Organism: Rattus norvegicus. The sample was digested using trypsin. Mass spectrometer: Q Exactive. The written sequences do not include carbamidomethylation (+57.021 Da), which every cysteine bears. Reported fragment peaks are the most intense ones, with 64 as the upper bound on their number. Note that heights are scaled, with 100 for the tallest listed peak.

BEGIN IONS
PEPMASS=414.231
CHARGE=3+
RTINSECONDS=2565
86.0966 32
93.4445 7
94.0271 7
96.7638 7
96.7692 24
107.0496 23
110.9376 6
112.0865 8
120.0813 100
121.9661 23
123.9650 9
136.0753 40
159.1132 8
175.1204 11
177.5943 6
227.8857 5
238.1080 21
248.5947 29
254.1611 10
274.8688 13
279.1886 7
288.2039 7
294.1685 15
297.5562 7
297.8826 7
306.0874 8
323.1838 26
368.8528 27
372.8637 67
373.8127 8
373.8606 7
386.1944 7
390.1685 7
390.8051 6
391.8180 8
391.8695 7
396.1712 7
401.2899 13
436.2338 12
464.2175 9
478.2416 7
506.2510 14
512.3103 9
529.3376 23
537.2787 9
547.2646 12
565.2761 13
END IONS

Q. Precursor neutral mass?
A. 1239.671 Da; that is (m/z − 1.00728) times 3.

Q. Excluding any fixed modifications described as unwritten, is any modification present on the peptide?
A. No.

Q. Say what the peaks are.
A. 175.1204: y1+ +R, 288.2039: y2+ +L, 401.2899: y3+ +L, 529.3376: y4+ +Q, 464.2175: b4+, 565.2761: b5+ +T, 512.3103: y4-NH3+, 547.2646: b5-H2O+, 436.2338: a4+, 537.2787: a5+, 86.0966: Imm-L/I, 112.0865: Imm-R-NH3, 120.0813: Imm-F, 136.0753: Imm-Y

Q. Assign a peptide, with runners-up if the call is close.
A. RSGYTFQLLR, probability 0.99

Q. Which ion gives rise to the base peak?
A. The ion observed at m/z 120.0813 is Imm-F. It represents the immonium ion of phenylalanine.

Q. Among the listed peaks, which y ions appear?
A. y1, y2, y3 and y4.